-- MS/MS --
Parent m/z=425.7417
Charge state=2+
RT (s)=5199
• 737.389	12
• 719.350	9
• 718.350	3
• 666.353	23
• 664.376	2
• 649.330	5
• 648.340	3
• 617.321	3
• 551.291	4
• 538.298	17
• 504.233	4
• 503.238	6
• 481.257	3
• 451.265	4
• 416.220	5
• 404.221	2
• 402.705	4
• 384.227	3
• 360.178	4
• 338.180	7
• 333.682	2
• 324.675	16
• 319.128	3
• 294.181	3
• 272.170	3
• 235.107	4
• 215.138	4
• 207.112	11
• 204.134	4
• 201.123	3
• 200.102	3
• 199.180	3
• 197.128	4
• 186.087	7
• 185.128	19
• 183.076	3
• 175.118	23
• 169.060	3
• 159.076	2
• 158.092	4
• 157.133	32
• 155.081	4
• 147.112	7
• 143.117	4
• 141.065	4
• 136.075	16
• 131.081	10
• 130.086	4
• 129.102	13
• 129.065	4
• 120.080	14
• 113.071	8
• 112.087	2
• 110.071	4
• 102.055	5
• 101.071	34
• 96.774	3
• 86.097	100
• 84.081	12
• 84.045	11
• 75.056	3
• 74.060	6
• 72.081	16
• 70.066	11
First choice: LAQSLYR
Confidence: secure, 99%
Calculated monoisotopic mass: 849.4709 Da; Precursor error: -2.4 ppm; Intensity explained: 59%; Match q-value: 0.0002; Precursor neutral mass: 849.469 Da
Peaks accounted for: imm L/I at 86.097, imm Q at 101.071, a2 at 157.133, y5 at 666.353, y1 at 175.118, b2 at 185.128, y4 at 538.298, y5-H2O^2+ at 324.675, imm Y at 136.075, y6 at 737.389, imm Q-NH3 at 84.045, y2 at 338.180, y5-NH3 at 649.330, y3 at 451.265, y1-NH3 at 158.092, AQ internal at 200.102, y5-H2O at 648.340, SL internal at 201.123, imm R-NH3 at 112.087, y5^2+ at 333.682

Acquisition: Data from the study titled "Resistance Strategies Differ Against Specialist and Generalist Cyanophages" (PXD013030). The sample: organism: Synechococcus; treatment: cyanophage infection. Protease for the digest: trypsin. The mass spectrometer used was Q Exactive, with HCD as the fragmentation method.